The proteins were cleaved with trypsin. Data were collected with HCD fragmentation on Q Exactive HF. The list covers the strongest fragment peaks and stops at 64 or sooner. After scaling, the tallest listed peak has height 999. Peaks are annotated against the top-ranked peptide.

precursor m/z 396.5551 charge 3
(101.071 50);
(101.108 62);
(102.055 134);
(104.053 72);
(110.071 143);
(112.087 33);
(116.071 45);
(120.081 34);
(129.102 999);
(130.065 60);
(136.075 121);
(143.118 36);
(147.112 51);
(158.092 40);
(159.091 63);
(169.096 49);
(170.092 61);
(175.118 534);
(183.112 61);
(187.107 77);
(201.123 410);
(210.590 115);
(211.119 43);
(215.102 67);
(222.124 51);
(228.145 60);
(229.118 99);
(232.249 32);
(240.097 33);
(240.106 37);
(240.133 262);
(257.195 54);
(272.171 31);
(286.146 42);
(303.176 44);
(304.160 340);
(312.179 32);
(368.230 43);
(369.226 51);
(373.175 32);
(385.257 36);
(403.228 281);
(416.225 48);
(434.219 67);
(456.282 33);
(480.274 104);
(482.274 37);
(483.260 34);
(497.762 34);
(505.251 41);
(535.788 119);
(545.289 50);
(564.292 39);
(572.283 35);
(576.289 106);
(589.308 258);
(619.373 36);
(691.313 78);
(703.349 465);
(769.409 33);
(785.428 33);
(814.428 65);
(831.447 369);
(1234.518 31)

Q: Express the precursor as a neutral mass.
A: 1186.643 Da, the result of (m/z minus 1.00728) times 3.

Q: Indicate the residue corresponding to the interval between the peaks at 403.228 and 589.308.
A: The gap comes to 186.080. The residue that fits is tryptophan (W), residue mass 186.079.

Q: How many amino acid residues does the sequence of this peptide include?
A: 9 amino acid residues.

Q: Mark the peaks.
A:
| m/z | ion |
|---|---|
| 175.118 | y1 |
| 304.160 | y2 |
| 403.228 | y3 |
| 589.308 | y4 |
| 703.349 | y5 |
| 831.447 | y6 |
| 416.225 | y6(2+) |
| 480.274 | y7(2+) |
| 229.118 | b2 |
| 785.428 | b6 |
| 158.092 | y1-NH3 |
| 572.283 | y4-NH3 |
| 535.788 | y8-H2O(2+) |
| 201.123 | a2 |
| 257.195 | KK internal |
| 101.108 | Imm-K |
| 102.055 | Imm-E |
| 112.087 | Imm-R-NH3 |
| 159.091 | Imm-W |

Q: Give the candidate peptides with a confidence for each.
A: VEKKNWVER
Estimated confidence: 0.99
Other contenders: none

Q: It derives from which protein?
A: Immunoglobulin heavy constant gamma 2A (Ighg2a, P01865), residues 294 to 302; it is shared, with other genes numbering 3.

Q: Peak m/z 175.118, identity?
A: That peak, m/z 175.118, is y1: the last residue (R), charge 1+.

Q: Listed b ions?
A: b2 and b6.